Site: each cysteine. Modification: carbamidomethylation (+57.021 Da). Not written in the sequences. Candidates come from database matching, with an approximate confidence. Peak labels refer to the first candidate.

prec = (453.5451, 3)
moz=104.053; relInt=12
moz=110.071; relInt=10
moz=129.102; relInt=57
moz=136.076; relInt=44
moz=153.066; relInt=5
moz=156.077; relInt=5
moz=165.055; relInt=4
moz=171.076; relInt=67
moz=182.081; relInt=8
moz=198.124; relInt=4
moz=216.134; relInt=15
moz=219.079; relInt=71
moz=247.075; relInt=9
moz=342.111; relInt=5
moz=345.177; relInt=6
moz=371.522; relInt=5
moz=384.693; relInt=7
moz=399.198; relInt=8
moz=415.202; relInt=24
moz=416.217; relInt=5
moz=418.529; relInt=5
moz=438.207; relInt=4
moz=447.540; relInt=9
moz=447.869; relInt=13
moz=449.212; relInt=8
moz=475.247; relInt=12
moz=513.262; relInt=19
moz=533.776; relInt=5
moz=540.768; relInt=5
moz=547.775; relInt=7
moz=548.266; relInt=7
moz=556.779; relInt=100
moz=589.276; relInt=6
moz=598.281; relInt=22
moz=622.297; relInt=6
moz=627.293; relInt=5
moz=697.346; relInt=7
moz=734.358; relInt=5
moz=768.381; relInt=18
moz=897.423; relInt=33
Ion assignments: Imm-M at 104.053, Imm-Y at 136.076, y1 at 182.081, internal-SK-H2O at 198.124, internal-SK at 216.134, a2 at 219.079, b2 at 247.075, y2 at 342.111, internal-SKE at 345.177, y9³⁺ at 371.522, y6²⁺ at 384.693, y10³⁺ at 415.202, internal-SKEA at 416.217, precursor-H2O³⁺ at 447.540, precursor-NH3³⁺ at 447.869, y7²⁺ at 449.212, y8²⁺ at 513.262, y9-H2O²⁺ at 547.775, y9-NH3²⁺ at 548.266, y9²⁺ at 556.779, b10²⁺ at 589.276, y10²⁺ at 622.297, y5 at 697.346, y6 at 768.381, y7 at 897.423
What it could be:
#1 DMSKEAARKCY | 99%
Modified residues: only the fixed ones; Chemical formula: C55H91N17O19S2; Precursor mass error: +1.2 ppm; Explained intensity: 67%; Bonds covered: 8 of 10; Protein: Sterol carrier protein 2 (SCP2, P22307); Position in protein: 279-289; Protein's organism: Homo sapiens; Neutral mass: 1357.613 Da; Residues whose order the peaks leave open: A7-K9

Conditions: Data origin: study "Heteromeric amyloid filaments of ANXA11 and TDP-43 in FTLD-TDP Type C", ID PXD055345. Organism(s): Homo sapiens. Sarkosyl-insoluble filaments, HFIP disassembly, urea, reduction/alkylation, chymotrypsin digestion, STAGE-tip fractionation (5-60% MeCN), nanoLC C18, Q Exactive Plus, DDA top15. Sample details: material: prefrontal cortex, sarkosyl-insoluble filament extract; clinical group: FTLD-TDP type C; extract: sarkosyl-insoluble, chymotrypsin digest; fraction: 2. Peptides were generated by digestion with chymotrypsin. Acquisition: HCD on Q Exactive Plus.